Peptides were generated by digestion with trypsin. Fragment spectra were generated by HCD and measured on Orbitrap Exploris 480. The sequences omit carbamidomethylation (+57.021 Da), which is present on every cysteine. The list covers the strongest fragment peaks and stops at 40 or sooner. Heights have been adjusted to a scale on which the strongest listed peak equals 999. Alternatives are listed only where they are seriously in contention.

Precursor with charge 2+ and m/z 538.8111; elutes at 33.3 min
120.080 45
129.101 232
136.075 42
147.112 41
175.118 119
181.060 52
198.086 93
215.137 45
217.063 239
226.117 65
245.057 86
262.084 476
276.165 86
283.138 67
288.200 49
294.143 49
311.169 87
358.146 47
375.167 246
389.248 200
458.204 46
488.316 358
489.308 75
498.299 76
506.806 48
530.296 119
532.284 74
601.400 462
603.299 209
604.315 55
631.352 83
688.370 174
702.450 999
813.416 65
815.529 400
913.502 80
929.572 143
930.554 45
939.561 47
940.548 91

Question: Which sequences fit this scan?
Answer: M(ox)NLTLVITR
How sure: firm
Alternatives: none in contention

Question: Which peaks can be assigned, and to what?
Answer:
- 175.118: y1
- 276.165: y2
- 389.248: y3
- 488.316: y4
- 601.400: y5
- 702.450: y6
- 815.529: y7
- 929.572: y8
- 262.084: b2
- 375.167: b3
- 688.370: b6
- 198.086: b2-64
- 245.057: b2-17
- 311.169: b3-64
- 458.204: b4-18
- 506.806: parent-64^2
- 530.296: parent-17^2
- 215.137: int(LT)

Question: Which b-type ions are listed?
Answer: b2, b3 and b6.

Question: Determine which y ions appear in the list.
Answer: y1, y2, y3, y4, y5, y6, y7 and y8.

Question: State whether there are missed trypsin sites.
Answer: There are none.

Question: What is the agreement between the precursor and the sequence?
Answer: m/z (calc) = 538.8103; error = +1.6 ppm.